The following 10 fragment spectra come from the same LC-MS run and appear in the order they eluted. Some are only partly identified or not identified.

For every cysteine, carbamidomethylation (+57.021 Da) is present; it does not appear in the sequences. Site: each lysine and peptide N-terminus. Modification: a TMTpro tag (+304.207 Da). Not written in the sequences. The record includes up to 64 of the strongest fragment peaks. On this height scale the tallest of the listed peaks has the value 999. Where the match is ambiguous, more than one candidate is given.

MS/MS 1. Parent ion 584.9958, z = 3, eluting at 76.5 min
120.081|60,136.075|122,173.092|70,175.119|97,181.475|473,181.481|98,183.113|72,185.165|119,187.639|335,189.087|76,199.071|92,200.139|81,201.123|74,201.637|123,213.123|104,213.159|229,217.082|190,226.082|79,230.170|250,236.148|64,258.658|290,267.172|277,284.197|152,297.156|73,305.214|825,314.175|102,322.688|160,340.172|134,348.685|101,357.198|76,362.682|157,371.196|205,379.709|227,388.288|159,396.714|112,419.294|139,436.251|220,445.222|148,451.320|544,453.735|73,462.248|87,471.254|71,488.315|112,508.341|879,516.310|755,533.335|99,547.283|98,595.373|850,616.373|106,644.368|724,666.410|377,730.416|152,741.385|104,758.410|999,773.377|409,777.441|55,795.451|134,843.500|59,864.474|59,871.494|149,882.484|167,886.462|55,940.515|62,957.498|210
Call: PNQNLSEASGK
Certainty: 99%
Calculated monoisotopic mass: 1751.9663 Da; Backbone bonds with an ion: 9 of 10; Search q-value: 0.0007
Interpreted peaks: {"451.320": "y1 +K", "508.341": "y2 +G", "595.373": "y3 +S", "666.410": "y4 +A", "795.451": "y5 +E", "882.484": "y6 +S", "516.310": "b2 +PN", "644.368": "b3 +Q", "758.410": "b4 +N", "871.494": "b5 +L", "777.441": "y5-H2O", "864.474": "y6-H2O", "741.385": "b4-NH3", "940.515": "b6-H2O", "488.315": "a2", "616.373": "a3", "730.416": "a4", "843.500": "a5", "183.113": "internal LS-H2O", "189.087": "internal SE-CO", "199.071": "internal SE-H2O", "201.123": "internal LS", "217.082": "internal SE", "305.214": "cleaved tag"}

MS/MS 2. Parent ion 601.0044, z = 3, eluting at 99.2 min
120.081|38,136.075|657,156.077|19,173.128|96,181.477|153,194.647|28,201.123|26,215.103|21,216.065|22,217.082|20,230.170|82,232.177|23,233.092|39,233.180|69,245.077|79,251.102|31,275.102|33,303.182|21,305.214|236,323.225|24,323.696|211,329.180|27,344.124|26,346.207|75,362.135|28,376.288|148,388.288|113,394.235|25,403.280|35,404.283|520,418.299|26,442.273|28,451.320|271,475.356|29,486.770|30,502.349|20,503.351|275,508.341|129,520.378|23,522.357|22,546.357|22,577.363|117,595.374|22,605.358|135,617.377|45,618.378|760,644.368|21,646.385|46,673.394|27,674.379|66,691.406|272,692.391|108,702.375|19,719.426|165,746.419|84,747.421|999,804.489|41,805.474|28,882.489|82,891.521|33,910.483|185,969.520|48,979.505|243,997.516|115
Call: VVDEYSLNS(-18.01)GK
Certainty: 85%
Could also be: something unlisted 15%
Calculated monoisotopic mass: 1799.9915 Da; Backbone bonds with an ion: 10 of 10; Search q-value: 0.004
Interpreted peaks: {"451.320": "y1 +K", "508.341": "y2 +G", "577.363": "y3 +S(-18.01)", "691.406": "y4 +N", "346.207": "y4++", "804.489": "y5 +L", "891.521": "y6 +S", "404.283": "b1 +V", "503.351": "b2 +V", "618.378": "b3 +D", "747.421": "b4 +E", "910.483": "b5 +Y", "997.516": "b6 +S", "673.394": "y4-H2O", "674.379": "y4-NH3", "394.235": "y5-NH3++", "979.505": "b6-H2O", "376.288": "a1", "475.356": "a2", "719.426": "a4", "882.489": "a5", "969.520": "a6", "173.128": "internal SL-CO", "201.123": "internal SL", "215.103": "internal VD", "217.082": "internal DE-CO", "233.092": "internal YS-H2O", "245.077": "internal DE", "251.102": "internal YS", "136.075": "Imm-Y", "305.214": "cleaved tag"}

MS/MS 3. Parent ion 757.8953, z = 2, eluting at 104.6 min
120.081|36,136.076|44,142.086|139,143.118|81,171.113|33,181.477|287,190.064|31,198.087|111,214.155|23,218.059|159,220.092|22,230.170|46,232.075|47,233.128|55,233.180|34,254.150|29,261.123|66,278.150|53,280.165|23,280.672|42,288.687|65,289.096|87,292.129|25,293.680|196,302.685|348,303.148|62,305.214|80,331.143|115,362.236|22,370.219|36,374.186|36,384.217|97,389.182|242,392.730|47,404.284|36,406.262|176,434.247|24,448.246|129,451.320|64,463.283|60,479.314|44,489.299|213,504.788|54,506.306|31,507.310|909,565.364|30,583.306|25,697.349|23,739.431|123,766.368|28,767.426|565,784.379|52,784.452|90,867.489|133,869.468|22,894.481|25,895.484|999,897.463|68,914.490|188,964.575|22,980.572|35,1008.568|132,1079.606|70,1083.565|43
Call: TTPYQIACGIS
Certainty: 99%
Calculated monoisotopic mass: 1513.7771 Da; Backbone bonds with an ion: 6 of 10; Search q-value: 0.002
Interpreted peaks: {"406.262": "b1 +T", "507.310": "b2 +T", "767.426": "b4 +PY", "895.484": "b5 +Q", "1008.568": "b6 +I", "1079.606": "b7 +A", "489.299": "b2-H2O", "479.314": "a2", "739.431": "a4", "867.489": "a5", "980.572": "a6", "143.118": "internal GI-CO", "171.113": "internal GI", "190.064": "internal CG-CO", "218.059": "internal CG", "232.075": "internal AC", "233.128": "internal PY-CO", "261.123": "internal PY", "289.096": "internal ACG", "292.129": "internal YQ", "331.143": "internal CGI", "389.182": "internal PYQ", "136.076": "Imm-Y", "305.214": "cleaved tag"}

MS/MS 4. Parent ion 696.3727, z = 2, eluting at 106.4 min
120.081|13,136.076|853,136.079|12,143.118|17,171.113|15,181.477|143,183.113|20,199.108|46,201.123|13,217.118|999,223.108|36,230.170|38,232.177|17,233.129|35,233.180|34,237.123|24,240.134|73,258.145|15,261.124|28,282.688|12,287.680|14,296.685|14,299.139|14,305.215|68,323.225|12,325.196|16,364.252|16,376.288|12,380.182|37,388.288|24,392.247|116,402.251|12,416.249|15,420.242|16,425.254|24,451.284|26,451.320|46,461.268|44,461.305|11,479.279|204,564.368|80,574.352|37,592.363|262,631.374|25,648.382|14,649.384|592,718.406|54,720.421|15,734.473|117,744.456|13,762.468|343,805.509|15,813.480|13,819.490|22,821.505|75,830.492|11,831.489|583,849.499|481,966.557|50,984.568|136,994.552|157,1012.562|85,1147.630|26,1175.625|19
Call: SSLGLSYYPT
Certainty: 99%
Calculated monoisotopic mass: 1390.7305 Da; Backbone bonds with an ion: 8 of 9; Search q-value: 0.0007
Interpreted peaks: {"217.118": "y2 +PT", "380.182": "y3 +Y", "392.247": "b1 +S", "479.279": "b2 +S", "592.363": "b3 +L", "649.384": "b4 +G", "762.468": "b5 +L", "849.499": "b6 +S", "1012.562": "b7 +Y", "1175.625": "b8 +Y", "199.108": "y2-H2O", "461.268": "b2-H2O", "574.352": "b3-H2O", "631.374": "b4-H2O", "744.456": "b5-H2O", "831.489": "b6-H2O", "994.552": "b7-H2O", "364.252": "a1", "451.284": "a2", "564.368": "a3", "734.473": "a5", "821.505": "a6", "984.568": "a7", "1147.630": "a8", "143.118": "internal LG-CO", "171.113": "internal LG", "183.113": "internal SL-H2O", "201.123": "internal SL", "233.129": "internal YP-CO", "240.134": "internal SLG-H2O", "258.145": "internal SLG", "261.124": "internal YP", "136.076": "Imm-Y", "305.215": "cleaved tag"}

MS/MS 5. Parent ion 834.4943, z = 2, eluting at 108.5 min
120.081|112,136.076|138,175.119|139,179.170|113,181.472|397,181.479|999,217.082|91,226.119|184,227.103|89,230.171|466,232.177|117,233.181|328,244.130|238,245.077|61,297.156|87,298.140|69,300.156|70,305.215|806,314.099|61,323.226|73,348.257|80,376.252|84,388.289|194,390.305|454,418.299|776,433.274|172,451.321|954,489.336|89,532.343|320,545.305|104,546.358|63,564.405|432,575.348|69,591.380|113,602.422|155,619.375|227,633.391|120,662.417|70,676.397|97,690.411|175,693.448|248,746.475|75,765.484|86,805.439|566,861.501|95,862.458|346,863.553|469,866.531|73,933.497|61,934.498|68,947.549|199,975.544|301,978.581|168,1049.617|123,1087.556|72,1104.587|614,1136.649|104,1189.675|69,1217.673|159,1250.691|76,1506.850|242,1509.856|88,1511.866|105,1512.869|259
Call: INSAN(+0.98)GLEIK
Certainty: 99%
Calculated monoisotopic mass: 1666.9751 Da; Backbone bonds with an ion: 9 of 9; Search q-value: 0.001
Interpreted peaks: {"451.321": "y1 +K", "564.405": "y2 +I", "693.448": "y3 +E", "863.553": "y5 +GL", "978.581": "y6 +N(+0.98)", "1049.617": "y7 +A", "1136.649": "y8 +S", "1250.691": "y9 +N", "418.299": "b1 +I", "532.343": "b2 +N", "619.375": "b3 +S", "690.411": "b4 +A", "805.439": "b5 +N(+0.98)", "862.458": "b6 +G", "975.544": "b7 +L", "1104.587": "b8 +E", "1217.673": "b9 +I", "1087.556": "b8-NH3", "390.305": "a1", "591.380": "a3", "662.417": "a4", "947.549": "a7", "1189.675": "a9", "300.156": "internal GLE", "305.215": "cleaved tag"}

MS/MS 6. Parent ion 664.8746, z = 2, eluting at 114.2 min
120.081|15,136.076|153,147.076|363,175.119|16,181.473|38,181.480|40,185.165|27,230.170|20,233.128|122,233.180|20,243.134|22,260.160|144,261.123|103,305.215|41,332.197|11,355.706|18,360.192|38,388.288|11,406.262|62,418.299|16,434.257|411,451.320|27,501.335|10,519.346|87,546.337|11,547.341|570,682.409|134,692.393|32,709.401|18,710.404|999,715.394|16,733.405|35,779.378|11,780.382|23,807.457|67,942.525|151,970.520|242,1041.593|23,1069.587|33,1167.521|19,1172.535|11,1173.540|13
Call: EIYPYVIQ
Certainty: 99%
Calculated monoisotopic mass: 1327.7348 Da; Backbone bonds with an ion: 7 of 7; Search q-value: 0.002
Interpreted peaks: {"147.076": "y1 +Q", "260.160": "y2 +I", "434.257": "b1 +E", "547.341": "b2 +I", "710.404": "b3 +Y", "807.457": "b4 +P", "970.520": "b5 +Y", "1069.587": "b6 +V", "243.134": "y2-NH3", "692.393": "b3-H2O", "406.262": "a1", "519.346": "a2", "682.409": "a3", "942.525": "a5", "1041.593": "a6", "233.128": "internal YP-CO", "261.123": "internal YP", "360.192": "internal PYV", "136.076": "Imm-Y", "305.215": "cleaved tag"}

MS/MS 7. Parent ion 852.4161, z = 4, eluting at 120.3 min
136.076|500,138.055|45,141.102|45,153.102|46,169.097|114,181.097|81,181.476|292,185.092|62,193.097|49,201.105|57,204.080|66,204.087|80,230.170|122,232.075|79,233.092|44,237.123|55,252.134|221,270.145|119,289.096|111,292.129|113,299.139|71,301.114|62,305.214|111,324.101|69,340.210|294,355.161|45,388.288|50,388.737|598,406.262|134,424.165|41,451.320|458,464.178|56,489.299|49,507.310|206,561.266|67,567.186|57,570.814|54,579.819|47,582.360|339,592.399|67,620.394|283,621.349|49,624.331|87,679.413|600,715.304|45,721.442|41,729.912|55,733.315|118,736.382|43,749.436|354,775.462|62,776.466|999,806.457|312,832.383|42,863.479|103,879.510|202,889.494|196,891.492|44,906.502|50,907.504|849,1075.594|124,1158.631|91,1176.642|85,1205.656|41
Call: TTLEGTPATYQGDVYYCAGYDPPMK
Certainty: 99%
Calculated monoisotopic mass: 3405.6394 Da; Backbone bonds with an ion: 13 of 24; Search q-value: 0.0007
Interpreted peaks: {"451.320": "y1 +K", "582.360": "y2 +M", "679.413": "y3 +P", "340.210": "y3++", "776.466": "y4 +P", "388.737": "y4++", "891.492": "y5 +D", "406.262": "b1 +T", "507.310": "b2 +T", "620.394": "b3 +L", "749.436": "b4 +E", "806.457": "b5 +G", "907.504": "b6 +T", "1075.594": "b8 +PA", "1176.642": "b9 +T", "489.299": "b2-H2O", "889.494": "b6-H2O", "1158.631": "b9-H2O", "592.399": "a3", "721.442": "a4", "879.510": "a6", "141.102": "internal PA-CO", "169.097": "internal PA", "204.080": "internal CA-CO", "232.075": "internal CA", "252.134": "internal TPA-H2O", "270.145": "internal TPA", "289.096": "internal CAG", "292.129": "internal YQ", "301.114": "internal QGD", "324.101": "internal YC", "464.178": "internal YQGD", "561.266": "internal PATYQ", "136.076": "Imm-Y", "305.214": "cleaved tag"}

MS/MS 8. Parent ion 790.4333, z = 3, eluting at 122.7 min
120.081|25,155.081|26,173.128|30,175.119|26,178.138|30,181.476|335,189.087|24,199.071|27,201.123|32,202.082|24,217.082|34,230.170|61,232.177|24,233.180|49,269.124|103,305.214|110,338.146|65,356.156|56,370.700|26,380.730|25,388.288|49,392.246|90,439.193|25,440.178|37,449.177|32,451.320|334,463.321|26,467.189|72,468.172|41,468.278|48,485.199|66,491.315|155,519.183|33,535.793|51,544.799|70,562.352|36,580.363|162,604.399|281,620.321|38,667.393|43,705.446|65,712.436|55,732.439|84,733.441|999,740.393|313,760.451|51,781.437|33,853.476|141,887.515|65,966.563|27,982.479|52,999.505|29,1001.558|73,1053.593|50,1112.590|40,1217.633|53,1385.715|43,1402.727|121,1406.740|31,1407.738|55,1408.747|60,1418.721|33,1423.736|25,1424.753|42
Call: SVLEPGNSEVSLICEK
Certainty: 99%
Calculated monoisotopic mass: 2368.2805 Da; Backbone bonds with an ion: 13 of 15; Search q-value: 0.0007
Interpreted peaks: {"451.320": "y1 +K", "580.363": "y2 +E", "740.393": "y3 +C", "370.700": "y3++", "853.476": "y4 +I", "966.563": "y5 +L", "1053.593": "y6 +S", "392.246": "b1 +S", "491.315": "b2 +V", "604.399": "b3 +L", "733.441": "b4 +E", "887.515": "b6 +PG", "1001.558": "b7 +N", "1217.633": "b9 +SE", "562.352": "y2-H2O", "1385.715": "b11-H2O", "463.321": "a2", "705.446": "a4", "155.081": "internal PG", "173.128": "internal SL-CO", "189.087": "internal SE-CO", "199.071": "internal SE-H2O", "201.123": "internal SL", "202.082": "internal NS", "217.082": "internal SE", "269.124": "internal PGN", "356.156": "internal PGNS", "485.199": "internal PGNSE", "305.214": "cleaved tag"}

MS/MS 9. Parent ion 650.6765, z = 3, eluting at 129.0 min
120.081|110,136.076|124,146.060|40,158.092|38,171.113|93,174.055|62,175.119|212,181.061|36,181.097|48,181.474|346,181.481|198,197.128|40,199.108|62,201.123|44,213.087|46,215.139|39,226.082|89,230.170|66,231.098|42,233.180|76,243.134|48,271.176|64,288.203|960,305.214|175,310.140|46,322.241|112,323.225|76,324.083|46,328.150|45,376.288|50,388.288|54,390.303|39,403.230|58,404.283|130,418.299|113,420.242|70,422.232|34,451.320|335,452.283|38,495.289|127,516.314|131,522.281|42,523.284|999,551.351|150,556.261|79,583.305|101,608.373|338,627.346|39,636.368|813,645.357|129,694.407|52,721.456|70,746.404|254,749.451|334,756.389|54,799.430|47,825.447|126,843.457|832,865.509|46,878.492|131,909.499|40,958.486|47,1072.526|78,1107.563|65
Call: W(+31.99)ILENDPTELDLR
Certainty: 90%
Calculated monoisotopic mass: 1949.0067 Da; Backbone bonds with an ion: 12 of 12; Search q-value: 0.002
Interpreted peaks: {"175.119": "y1 +R", "288.203": "y2 +L", "403.230": "y3 +D", "516.314": "y4 +L", "645.357": "y5 +E", "746.404": "y6 +T", "843.457": "y7 +P", "422.232": "y7++", "958.486": "y8 +D", "1072.526": "y9 +N", "523.284": "b1 +W(+31.99)", "636.368": "b2 +I", "749.451": "b3 +L", "878.492": "b4 +E", "1107.563": "b6 +ND", "158.092": "y1-NH3", "271.176": "y2-NH3", "627.346": "y5-H2O", "825.447": "y7-H2O", "495.289": "a1", "608.373": "a2", "721.456": "a3", "171.113": "internal PT-CO", "181.097": "internal PT-H2O", "199.108": "internal PT", "213.087": "internal DP", "215.139": "internal LE-CO", "231.098": "internal TE", "243.134": "internal LE", "310.140": "internal PTE-H2O", "328.150": "internal PTE", "556.261": "internal PTELD", "305.214": "cleaved tag"}

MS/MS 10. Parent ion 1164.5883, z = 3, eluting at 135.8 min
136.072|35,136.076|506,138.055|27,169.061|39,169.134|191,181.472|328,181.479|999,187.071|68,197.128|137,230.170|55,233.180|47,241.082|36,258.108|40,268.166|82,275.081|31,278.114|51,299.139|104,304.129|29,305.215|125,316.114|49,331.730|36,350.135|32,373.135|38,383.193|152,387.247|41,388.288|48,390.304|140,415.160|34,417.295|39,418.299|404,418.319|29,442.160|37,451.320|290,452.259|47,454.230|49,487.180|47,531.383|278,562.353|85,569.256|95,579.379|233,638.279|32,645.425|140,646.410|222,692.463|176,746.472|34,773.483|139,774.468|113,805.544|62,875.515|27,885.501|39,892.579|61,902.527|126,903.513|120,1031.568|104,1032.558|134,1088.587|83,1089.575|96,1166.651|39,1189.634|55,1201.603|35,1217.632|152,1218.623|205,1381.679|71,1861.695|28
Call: LLN(+0.98)QEEGEYYNVPVADADNCSLLQK
Certainty: 60%
Could also be: LLNQ(+0.98)EEGEYYNVPVADADNCSLLQK 20%; something unlisted 20%
These differ only in where the modification sits.
Interpreted peaks (best match): {"451.320": "y1 +K", "579.379": "y2 +Q", "692.463": "y3 +L", "805.544": "y4 +L", "892.579": "y5 +S", "1166.651": "y7 +NC", "418.299": "b1 +L", "531.383": "b2 +L", "646.410": "b3 +N(+0.98)", "774.468": "b4 +Q", "903.513": "b5 +E", "1032.558": "b6 +E", "1089.575": "b7 +G", "1218.623": "b8 +E", "1381.679": "b9 +Y", "562.353": "y2-NH3", "885.501": "b5-H2O", "390.304": "a1", "746.472": "a4", "875.515": "a5", "169.061": "internal EG-H2O", "169.134": "internal VP-CO", "187.071": "internal EG", "197.128": "internal VP", "258.108": "internal QE", "268.166": "internal PVA", "275.081": "internal NC", "278.114": "internal YN", "316.114": "internal EEG", "350.135": "internal GEY", "373.135": "internal N(+0.98)QE", "383.193": "internal PVAD", "454.230": "internal PVADA", "569.256": "internal PVADAD", "136.076": "Imm-Y", "305.215": "cleaved tag"}

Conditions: The study covers Homo sapiens and Mus musculus. The study tests whether the enzyme PCMT1 forms the C-terminal cyclic imide degron recognised by cereblon (CRBN), and how PCMT1 and CRBN regulate substrates such as GLUL and PPA1. The deposited runs are high-pH fractions of one TMT-multiplexed proteome of hippocampus from wild-type and Crbn knockout mice, with 4 mice per genotype. Protease used: trypsin. Instrument and fragmentation method: Orbitrap Eclipse, HCD.